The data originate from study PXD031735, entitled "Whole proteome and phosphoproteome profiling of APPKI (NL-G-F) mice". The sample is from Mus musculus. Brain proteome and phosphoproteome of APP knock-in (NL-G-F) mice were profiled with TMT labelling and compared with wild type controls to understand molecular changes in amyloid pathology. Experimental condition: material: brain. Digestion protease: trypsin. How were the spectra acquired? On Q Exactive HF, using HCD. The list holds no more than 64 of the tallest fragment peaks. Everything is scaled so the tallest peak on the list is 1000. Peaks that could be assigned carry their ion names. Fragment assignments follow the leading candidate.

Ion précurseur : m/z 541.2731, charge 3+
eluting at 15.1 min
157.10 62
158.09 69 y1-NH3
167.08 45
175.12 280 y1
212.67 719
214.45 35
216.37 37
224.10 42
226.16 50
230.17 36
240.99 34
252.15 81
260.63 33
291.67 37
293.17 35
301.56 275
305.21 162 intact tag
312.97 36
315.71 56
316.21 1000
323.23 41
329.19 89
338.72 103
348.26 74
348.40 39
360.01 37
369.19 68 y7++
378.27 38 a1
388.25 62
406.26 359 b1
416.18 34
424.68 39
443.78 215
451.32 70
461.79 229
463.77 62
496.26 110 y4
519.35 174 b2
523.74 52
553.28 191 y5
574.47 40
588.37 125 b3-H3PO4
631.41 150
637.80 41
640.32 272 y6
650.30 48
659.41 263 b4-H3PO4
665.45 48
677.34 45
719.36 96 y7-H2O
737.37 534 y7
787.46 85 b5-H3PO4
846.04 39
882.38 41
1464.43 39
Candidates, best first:
#1 (tmtpro)-TIS(ph)AQPSGPSHR (prob. 99%)
Modifications: a TMTpro tag on the N-terminus and phosphorylation on S3
Chemical formula: C59[13C]7H110N19[15N]2O24P
Calculated monoisotopic mass: 1620.7946 Da
Precursor mass error: +1.8 ppm
Intensity explained: 40%
Backbone bonds with an ion: 7 of 11
Measured neutral mass: 1620.797 Da
Order not fixed by the main ion series: S3-Q5, P9-H11